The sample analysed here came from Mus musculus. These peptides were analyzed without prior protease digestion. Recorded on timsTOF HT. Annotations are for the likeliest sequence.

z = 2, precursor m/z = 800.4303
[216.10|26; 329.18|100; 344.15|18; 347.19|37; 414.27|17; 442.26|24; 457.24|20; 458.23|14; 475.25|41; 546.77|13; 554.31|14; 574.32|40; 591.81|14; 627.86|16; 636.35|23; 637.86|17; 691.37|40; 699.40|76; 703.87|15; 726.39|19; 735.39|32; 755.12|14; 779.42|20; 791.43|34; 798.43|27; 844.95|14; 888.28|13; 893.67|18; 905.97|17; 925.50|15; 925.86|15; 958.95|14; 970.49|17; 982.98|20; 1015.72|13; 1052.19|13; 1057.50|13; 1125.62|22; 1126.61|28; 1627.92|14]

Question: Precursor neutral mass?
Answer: It is 1598.846 Da, since (m/z − 1.00728) × 2 gives that value.

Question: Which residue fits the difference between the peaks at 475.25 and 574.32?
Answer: The match is valine (V): gap 99.07, residue mass 99.07.

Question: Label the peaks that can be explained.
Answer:
347.19,y3 +QSI
475.25,y5 +GA
574.32,y6 +V
636.35,y12^2
216.10,b2 +SQ
329.18,b3 +I
442.26,b4 +L
699.40,b6 +KE
925.50,b8 +PE
1125.62,b10 +TV
591.81,b11^2 +G
691.37,b13^2 +AQ
457.24,y5-H2O
458.23,y5-NH3
779.42,b7-NH3
554.31,b10-H2O^2
414.27,a4
791.43,prec-H2O^2
344.15,int GAQS

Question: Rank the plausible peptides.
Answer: SQILKEPETVGAQSI
Confidence: near certain
Alternatives: none

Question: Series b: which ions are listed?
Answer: b2, b3, b4, b6, b8, b10, b11 and b13.

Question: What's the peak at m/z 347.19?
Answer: m/z 347.19 = y3; the last 3 residues (QSI), charge 1+.